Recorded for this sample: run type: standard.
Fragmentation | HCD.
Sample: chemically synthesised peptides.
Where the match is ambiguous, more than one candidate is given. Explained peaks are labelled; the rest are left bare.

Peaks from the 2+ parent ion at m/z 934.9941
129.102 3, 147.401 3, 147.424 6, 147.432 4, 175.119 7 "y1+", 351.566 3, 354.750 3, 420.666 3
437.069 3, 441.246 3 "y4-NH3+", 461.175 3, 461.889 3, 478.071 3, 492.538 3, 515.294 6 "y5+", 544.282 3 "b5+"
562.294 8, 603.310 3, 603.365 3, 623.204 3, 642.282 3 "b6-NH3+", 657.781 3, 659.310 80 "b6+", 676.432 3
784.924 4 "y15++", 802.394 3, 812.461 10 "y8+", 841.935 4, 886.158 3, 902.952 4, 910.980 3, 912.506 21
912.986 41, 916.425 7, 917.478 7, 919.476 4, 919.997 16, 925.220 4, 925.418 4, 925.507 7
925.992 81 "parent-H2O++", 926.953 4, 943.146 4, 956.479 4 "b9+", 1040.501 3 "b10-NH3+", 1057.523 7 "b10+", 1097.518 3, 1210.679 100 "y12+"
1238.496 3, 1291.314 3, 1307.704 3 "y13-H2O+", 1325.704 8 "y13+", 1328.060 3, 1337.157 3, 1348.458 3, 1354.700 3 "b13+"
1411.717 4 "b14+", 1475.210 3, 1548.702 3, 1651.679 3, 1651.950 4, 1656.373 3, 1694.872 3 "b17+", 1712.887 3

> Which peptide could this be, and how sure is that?
VSNSRDPSLTPSIGPVSR
Probability correct: 99%